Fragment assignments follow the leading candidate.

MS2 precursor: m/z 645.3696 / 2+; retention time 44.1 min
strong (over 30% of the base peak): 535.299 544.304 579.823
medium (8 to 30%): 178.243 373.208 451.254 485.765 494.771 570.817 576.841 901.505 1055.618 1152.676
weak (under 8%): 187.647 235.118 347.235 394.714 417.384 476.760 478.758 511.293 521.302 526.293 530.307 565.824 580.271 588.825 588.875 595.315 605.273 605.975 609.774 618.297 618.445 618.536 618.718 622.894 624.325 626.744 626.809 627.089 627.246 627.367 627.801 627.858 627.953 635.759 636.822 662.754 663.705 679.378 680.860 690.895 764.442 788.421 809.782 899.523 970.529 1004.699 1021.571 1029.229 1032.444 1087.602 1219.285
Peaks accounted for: 235.118 (b2) | 373.208 (b3-H2O) | 394.714 (b7++) | 451.254 (b8++) | 485.765 (b9-H2O++) | 494.771 (b9++) | 535.299 (b10-H2O++) | 544.304 (b10++) | 570.817 (b11-H2O++) | 576.841 (y11++) | 579.823 (b11++) | 788.421 (b7) | 899.523 (y9) | 901.505 (b8) | 970.529 (b9-H2O) | 1055.618 (y10) | 1087.602 (b10) | 1152.676 (y11)
Candidate sequences:
1) HPRSPNVLSVAL [very strong, 99%]
Modifications: none | Chemical formula: C57H96N18O16 | Precursor error: -0.4 ppm | Species: Homo sapiens | Measured neutral mass: 1288.725 Da | Order not shown by the fragments: S4-V7

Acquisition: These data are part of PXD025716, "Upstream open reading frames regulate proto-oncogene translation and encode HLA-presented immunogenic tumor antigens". Species of origin: Homo sapiens. Experimental condition: material: CD34-enriched hematopoietic progenitor cells from mobilized blood; clinical group: benign (no hematological malignancy); extract: HLA class I peptides (W6/32 immunoaffinity); method: nano-LC-MS/MS, Orbitrap Fusion Lumos, CID, positive. No protease was used to prepare these peptides. Fragmentation technique: CID.